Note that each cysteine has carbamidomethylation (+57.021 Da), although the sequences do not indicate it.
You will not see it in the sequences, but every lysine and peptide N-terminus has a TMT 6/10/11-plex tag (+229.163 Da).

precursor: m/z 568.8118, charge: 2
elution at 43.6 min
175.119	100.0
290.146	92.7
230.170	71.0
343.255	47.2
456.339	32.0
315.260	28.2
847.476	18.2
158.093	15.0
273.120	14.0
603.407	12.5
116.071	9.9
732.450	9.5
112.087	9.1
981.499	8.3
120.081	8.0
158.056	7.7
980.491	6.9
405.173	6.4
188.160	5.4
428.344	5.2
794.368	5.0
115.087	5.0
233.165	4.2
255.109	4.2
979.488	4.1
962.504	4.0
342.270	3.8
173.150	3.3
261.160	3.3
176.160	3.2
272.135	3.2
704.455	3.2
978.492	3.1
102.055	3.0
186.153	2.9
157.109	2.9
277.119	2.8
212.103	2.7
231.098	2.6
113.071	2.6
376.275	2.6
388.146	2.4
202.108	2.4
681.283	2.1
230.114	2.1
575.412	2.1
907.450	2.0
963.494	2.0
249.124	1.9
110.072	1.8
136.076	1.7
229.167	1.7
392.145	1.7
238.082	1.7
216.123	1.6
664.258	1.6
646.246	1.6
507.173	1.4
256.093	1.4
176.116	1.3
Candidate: IIFEDDR - 99%
Precursor mass error: +1.2 ppm
Bonds covered: 6 of 6
Protein match: Adenosine 5'-monophosphoramidase HINT1 (Hint1, P70349)
Location: 31-37
Order not fixed by the main ion series: none
What each peak is: 175.119: y1, 290.146: y2, 405.173: y3, 681.283: y5, 794.368: y6, 343.255: b1, 456.339: b2, 603.407: b3, 732.450: b4, 847.476: b5, 962.504: b6, 157.109: y1-H2O, 158.093: y1-NH3, 272.135: y2-H2O, 273.120: y2-NH3, 388.146: y3-NH3, 664.258: y5-NH3, 315.260: a1, 428.344: a2, 575.412: a3, 704.455: a4, 233.165: internal IF-CO, 249.124: internal FE-CO, 261.160: internal IF, 277.119: internal FE, 392.145: internal FED, 507.173: internal FEDD, 102.055: E immonium, 112.087: R-NH3 immonium, 120.081: F immonium, 230.170: intact tag

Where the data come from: The sample was taken from Mus musculus. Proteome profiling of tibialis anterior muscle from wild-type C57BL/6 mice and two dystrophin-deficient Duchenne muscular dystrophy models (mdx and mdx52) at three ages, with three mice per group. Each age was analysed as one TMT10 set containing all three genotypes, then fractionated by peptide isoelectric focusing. Sample conditions: strain: C57BL/6 background; material: tibialis anterior muscle; health: mixed: healthy and Duchenne muscular dystrophy models; time: 80 weeks of age; multiplexed genotypes: wild type, mdx, mdx52 (3 mice each); fraction: IEF fraction 03. For digestion, trypsin was used. Data were collected with HCD fragmentation on Q Exactive.